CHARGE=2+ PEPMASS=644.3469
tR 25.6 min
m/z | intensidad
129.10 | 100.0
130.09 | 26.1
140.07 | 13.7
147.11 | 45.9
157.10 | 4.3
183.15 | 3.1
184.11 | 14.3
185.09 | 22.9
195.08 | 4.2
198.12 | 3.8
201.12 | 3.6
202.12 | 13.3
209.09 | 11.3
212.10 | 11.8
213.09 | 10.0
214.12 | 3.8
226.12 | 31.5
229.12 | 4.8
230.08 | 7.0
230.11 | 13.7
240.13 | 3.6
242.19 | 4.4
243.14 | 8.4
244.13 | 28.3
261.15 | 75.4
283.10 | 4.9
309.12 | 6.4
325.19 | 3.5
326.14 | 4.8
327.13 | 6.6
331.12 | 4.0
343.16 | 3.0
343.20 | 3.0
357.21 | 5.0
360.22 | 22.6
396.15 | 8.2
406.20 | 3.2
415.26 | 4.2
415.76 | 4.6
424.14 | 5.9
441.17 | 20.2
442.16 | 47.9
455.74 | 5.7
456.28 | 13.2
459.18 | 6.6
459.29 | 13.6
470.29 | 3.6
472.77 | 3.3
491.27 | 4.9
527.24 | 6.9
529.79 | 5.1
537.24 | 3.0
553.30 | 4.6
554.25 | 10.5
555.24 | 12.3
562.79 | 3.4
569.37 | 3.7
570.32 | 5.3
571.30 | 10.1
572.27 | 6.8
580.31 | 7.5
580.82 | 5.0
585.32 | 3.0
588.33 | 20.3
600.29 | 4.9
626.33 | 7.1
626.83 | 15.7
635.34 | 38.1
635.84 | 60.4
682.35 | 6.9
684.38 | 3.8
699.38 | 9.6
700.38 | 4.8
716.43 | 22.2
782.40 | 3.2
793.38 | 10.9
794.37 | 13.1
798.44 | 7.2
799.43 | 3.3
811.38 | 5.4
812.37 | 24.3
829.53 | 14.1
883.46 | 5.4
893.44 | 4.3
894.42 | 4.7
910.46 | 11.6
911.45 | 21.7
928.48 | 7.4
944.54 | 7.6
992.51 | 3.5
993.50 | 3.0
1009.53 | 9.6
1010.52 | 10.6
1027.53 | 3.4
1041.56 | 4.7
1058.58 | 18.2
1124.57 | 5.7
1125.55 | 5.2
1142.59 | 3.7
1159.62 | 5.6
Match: QTNDLEKQLAK
Estimated confidence: 55%
Alternatives: QTNLDEKQLAK, 15%
Two adjacent residues could be the other way round.
Neutral mass: 1286.679 Da
Ion assignments, assuming the first: 129.10 [y1-H2O]; 635.84 [precursor-NH3^2+]; 442.16 [b4-NH3]; 147.11 [y1]; 635.34 [precursor-H2O^2+]; 130.09 [y1-NH3]; 812.37 [b7-NH3]; 716.43 [y6]; 441.17 [b4-H2O]; 1058.58 [y9]; 230.11 [b2]; 459.29 [y4]; 202.12 [a2]; 555.24 [b5-NH3]; 212.10 [b2-H2O]; 554.25 [b5-H2O]; 213.09 [b2-NH3]; 944.54 [y8]; 580.31 [y10^2+]; 572.27 [b5]; 327.13 [b3-NH3]; 459.18 [b4]; 1159.62 [y10]; 529.79 [y9^2+]; 229.12 [int. DL]; 326.14 [b3-H2O]; 415.26 [y7^2+]; 331.12 [int. TND]; 201.12 [y2-NH3]; 562.79 [b10-NH3^2+]; 472.77 [y8^2+]; 406.20 [b7-H2O^2+]; 343.16 [int. NDL]

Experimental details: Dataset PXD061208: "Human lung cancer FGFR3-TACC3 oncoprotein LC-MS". The material is from Homo sapiens. Recorded for this sample: strain: A549; material: cell lysate immunoprecipitate; genotype: FGFR3 overexpression; extract: anti-FLAG immunoprecipitation. The protease here was trypsin. Spectra from Orbitrap Exploris 480, fragmentation method HCD.